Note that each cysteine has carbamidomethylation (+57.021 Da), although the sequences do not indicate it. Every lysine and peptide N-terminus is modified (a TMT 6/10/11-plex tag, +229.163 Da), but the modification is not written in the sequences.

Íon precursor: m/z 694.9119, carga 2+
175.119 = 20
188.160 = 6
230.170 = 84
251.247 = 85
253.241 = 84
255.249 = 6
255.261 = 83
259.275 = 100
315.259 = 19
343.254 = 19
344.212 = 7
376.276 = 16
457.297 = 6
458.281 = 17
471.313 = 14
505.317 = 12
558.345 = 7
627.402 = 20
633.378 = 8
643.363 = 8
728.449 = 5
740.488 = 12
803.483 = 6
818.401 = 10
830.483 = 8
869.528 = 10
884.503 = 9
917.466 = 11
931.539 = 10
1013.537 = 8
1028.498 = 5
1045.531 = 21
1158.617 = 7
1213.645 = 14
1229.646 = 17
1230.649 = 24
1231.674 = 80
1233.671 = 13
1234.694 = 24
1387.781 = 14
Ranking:
1. LDQGLQEK (0.99)
PTMs: only the fixed ones
Precursor error: +1.1 ppm
Intensity explained: 24%
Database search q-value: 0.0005
Protein's organism: Mytilus galloprovincialis
Order not shown by the fragments: none
Fragment assignments: 230.170 is intact tag, 315.259 is a1, 343.254 is b1, 458.281 is b2, 376.276 is y1, 505.317 is y2, 931.539 is y6, 884.503 is b6, 1013.537 is b7, 633.378 is y3, 643.363 is b4, 558.345 is a3, 803.483 is y5, 728.449 is y4-H2O

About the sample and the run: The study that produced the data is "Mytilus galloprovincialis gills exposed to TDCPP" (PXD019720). Biological source: Mytilus galloprovincialis. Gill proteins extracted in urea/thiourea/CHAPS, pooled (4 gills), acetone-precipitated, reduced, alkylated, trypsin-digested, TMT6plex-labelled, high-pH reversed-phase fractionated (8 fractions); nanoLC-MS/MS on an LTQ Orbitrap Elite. Sample conditions: run type: fraction series; material: gills; mixed conditions: control, solvent control (acetone) and TDCPP 10 µg/L at 7 and 28 days; extract: high pH reversed-phase peptide fraction; fraction: fraction 3. The proteins had been digested by trypsin. Data were collected on LTQ Orbitrap Elite.